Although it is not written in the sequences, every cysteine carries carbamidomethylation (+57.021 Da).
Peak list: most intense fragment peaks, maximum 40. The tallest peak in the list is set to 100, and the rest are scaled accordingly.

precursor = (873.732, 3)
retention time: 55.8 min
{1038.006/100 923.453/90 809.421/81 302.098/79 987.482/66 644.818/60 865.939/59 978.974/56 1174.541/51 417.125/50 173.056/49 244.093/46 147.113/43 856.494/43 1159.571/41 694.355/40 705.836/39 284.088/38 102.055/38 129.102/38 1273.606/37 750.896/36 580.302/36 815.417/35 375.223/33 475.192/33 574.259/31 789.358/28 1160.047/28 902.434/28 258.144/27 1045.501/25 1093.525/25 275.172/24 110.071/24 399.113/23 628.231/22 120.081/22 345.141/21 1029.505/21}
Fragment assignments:
147.11 → y1 +K
275.17 → y2 +Q
902.43 → y9
644.82 → y12++ +ETR
694.36 → y13++ +V
750.90 → y14++ +L
815.42 → y15++ +E
865.94 → y16++ +T
923.45 → y17++ +D
987.48 → y18++ +Q
1038.01 → y19++ +T
173.06 → b2 +DG
302.10 → b3 +E
417.13 → b4 +D
129.10 → y1-H2O
258.14 → y2-NH3
978.97 → y18-NH3++
1093.53 → y20-NH3++
284.09 → b3-H2O
399.11 → b4-H2O
244.09 → int DQ
345.14 → int DQT
102.06 → imm E
120.08 → imm F
Peptide: DGEDQTQDTELVETRPAGD[-18.0106]GTFQK, 0.75

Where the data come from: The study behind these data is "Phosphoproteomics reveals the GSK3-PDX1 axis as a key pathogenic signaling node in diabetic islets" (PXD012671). Organisms in this study: Homo sapiens and Mus musculus. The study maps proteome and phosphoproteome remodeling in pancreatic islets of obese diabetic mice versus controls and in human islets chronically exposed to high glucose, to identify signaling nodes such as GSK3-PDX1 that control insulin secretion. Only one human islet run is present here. Experimental condition: material: pancreatic islets. Peptides were generated by digestion with trypsin. Spectra were acquired by HCD fragmentation; the instrument was Q Exactive.